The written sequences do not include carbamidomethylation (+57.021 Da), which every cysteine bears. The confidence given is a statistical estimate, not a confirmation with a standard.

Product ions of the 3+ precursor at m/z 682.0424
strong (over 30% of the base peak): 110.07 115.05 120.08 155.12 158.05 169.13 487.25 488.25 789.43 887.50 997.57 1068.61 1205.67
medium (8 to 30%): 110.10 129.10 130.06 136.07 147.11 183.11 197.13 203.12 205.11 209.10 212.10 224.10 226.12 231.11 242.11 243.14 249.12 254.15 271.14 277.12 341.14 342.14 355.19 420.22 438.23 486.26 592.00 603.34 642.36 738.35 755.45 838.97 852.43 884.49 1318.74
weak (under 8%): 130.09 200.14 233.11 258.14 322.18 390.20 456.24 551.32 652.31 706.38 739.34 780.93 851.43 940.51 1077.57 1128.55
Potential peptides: {"[Carbamyl]-NIPVGTTIHAIELRPGGGAK": "fairly confident"}
Mods: carbamylation on the N-terminus
Formula: C89H150N28O27
Theoretical neutral mass: 2043.1225 Da
Precursor mass error: -8.4 ppm
Bond coverage: 13 of 19
Precursor neutral mass: 2043.105 Da
Residues whose order the peaks leave open: G5-T7, P15-A19
Marked peaks: 110.07 imm(H) | 115.05 int(GG) | 129.10 y1-H2O | 130.06 a1 | 130.09 y1-NH3 | 147.11 y1 | 158.05 b1 | 169.13 int(PV-CO) | 197.13 int(PV) | 200.14 y2-H2O | 209.10 int(HA) | 212.10 int(PGG) | 243.14 a2 | 254.15 int(PVG) | 258.14 y3-NH3 | 271.14 b2 | 322.18 int(IHA) | 355.19 int(PVGT) | 456.24 int(PVGTT) | 486.26 y6 | 592.00 y18^3 | 603.34 y12^2 | 642.36 y7 | 755.45 y8 | 780.93 y16-NH3^2 | 789.43 y16^2 | 838.97 y17^2 | 884.49 y9 | 887.50 y18^2 | 940.51 b19-H2O^2 | 997.57 y10 | 1068.61 y11 | 1205.67 y12 | 1318.74 y13

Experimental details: Material from Streptomyces coelicolor A3(2) was analysed. Sample conditions: strain: A3(2); material: 70S ribosome fraction; genotype: wild type; treatment: untreated. Protein cleavage by trypsin. The instrument was Q Exactive, and the fragmentation method was HCD.